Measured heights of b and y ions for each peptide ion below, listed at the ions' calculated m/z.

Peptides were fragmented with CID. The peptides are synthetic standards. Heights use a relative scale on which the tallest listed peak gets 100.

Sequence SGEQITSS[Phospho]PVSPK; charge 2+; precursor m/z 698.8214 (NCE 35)
244.166 = 37% "y2"
274.103 = 14% "b3"
331.198 = 70% "y3"
391.178 = 1% "y7++"
402.162 = 28% "b4"
430.266 = 5% "y4"
498.244 = 28% "y9++"
515.246 = 94% "b5"
527.319 = 74% "y5"
562.273 = 23% "y10++"
616.294 = 92% "b6"
626.795 = 11% "y11++"
655.305 = 26% "y12++"
703.326 = 2% "b7"
781.349 = 61% "y7"
870.324 = 8% "b8"
882.397 = 100% "y8"
967.377 = 2% "b9"
995.481 = 38% "y9"
1066.445 = 24% "b10"
1153.477 = 26% "b11"
1250.530 = 2% "b12"
1252.582 = 2% "y11"

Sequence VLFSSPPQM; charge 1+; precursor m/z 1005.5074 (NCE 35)
375.170 = 7% "y3"
472.222 = 100% "y4"
559.254 = 12% "y5"
631.345 = 1% "b6"
646.286 = 3% "y6"
793.355 = 8% "y7"
856.456 = 9% "b8"

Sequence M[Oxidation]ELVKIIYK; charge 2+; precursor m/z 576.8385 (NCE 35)
268.676 = 2% "y4++"
277.085 = 43% "b2"
309.170 = 2% "b5++"
310.176 = 66% "y2"
382.257 = 2% "y6++"
390.169 = 93% "b3"
422.254 = 2% "b7++"
423.260 = 34% "y3"
438.799 = 28% "y7++"
489.238 = 45% "b4"
503.786 = 17% "b8++"
536.344 = 84% "y4"
617.333 = 12% "b5"
664.439 = 88% "y5"
730.417 = 38% "b6"
763.508 = 100% "y6"
843.501 = 70% "b7"
876.592 = 87% "y7"
1005.634 = 12% "y8"
1006.564 = 48% "b8"

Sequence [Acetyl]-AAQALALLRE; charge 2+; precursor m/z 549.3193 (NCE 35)
304.162 = 7% "y2"
313.151 = 1% "b3"
384.188 = 6% "b4"
417.246 = 6% "y3"
475.793 = 100% "b9++"
492.795 = 2% "y9++"
497.272 = 7% "b5"
530.330 = 6% "y4"
568.309 = 7% "b6"
601.367 = 5% "y5"
681.393 = 7% "b7"
714.451 = 2% "y6"
785.488 = 1% "y7"
794.477 = 9% "b8"
950.578 = 16% "b9"

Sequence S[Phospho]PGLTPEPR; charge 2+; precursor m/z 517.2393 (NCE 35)
175.119 = 2% "y1"
249.637 = 3% "y4++"
265.058 = 7% "b2"
272.172 = 28% "y2"
322.080 = 9% "b3"
356.703 = 4% "y6++"
385.214 = 1% "y7++"
401.214 = 2% "y3"
433.740 = 4% "y8++"
435.164 = 38% "b4"
498.267 = 56% "y4"
536.212 = 14% "b5"
599.315 = 100% "y5"
712.399 = 17% "y6"
762.307 = 14% "b7"
769.420 = 6% "y7"

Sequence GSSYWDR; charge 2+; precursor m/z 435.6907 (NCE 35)
145.061 = 14% "b2"
175.119 = 7% "y1"
290.146 = 18% "y2"
363.664 = 50% "y5++"
395.156 = 21% "b4"
407.180 = 4% "y6++"
476.225 = 100% "y3"
581.235 = 7% "b5"
639.289 = 43% "y4"
696.262 = 7% "b6"
726.321 = 71% "y5"

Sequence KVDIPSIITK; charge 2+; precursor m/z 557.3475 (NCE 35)
228.171 = 6% "b2"
248.160 = 14% "y2"
343.198 = 15% "b3"
361.245 = 8% "y3"
433.771 = 1% "b8++"
456.282 = 24% "b4"
474.329 = 2% "y4"
484.295 = 5% "b9++"
640.366 = 8% "b6"
658.413 = 100% "y6"
753.451 = 15% "b7"
771.497 = 38% "y7"
866.535 = 25% "b8"
886.524 = 91% "y8"
967.582 = 11% "b9"
985.593 = 65% "y9"

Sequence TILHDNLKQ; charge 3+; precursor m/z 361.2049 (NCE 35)
147.076 = 2% "y1"
215.139 = 11% "b2"
377.696 = 2% "y6++"
434.238 = 100% "y7++"
490.780 = 7% "y8++"

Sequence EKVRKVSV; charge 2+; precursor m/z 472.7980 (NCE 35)
205.118 = 31% "y2"
357.213 = 3% "b3"
370.742 = 100% "b6++"
408.277 = 34% "y7++"
414.259 = 69% "b7++"
432.282 = 6% "y4"
588.383 = 6% "y5"
641.409 = 9% "b5"
687.451 = 14% "y6"
740.478 = 26% "b6"
827.510 = 9% "b7"

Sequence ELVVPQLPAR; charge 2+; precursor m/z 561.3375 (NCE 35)
243.134 = 5% "b2"
341.206 = 16% "y6++"
342.202 = 12% "b3"
343.209 = 7% "y3"
390.740 = 5% "y7++"
440.274 = 1% "y8++"
441.271 = 20% "b4"
456.293 = 2% "y4"
681.404 = 100% "y6"
779.466 = 2% "b7"
780.473 = 17% "y7"
879.541 = 8% "y8"

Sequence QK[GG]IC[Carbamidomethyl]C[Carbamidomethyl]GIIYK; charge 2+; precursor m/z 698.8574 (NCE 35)
297.186 = 10% "y5++"
310.176 = 66% "y2"
371.204 = 11% "b2"
423.260 = 81% "y3"
457.217 = 4% "y7++"
484.288 = 11% "b3"
487.731 = 2% "b7++"
513.759 = 3% "y8++"
536.344 = 7% "y4"
544.273 = 5% "b8++"
593.366 = 32% "y5"
625.805 = 7% "b9++"
634.828 = 27% "y9++"
644.318 = 4% "b4"
753.396 = 33% "y6"
804.349 = 2% "b5"
861.371 = 2% "b6"
913.427 = 100% "y7"
974.455 = 8% "b7"
1026.511 = 83% "y8"
1087.539 = 9% "b8"
1250.602 = 7% "b9"
1268.649 = 1% "y9"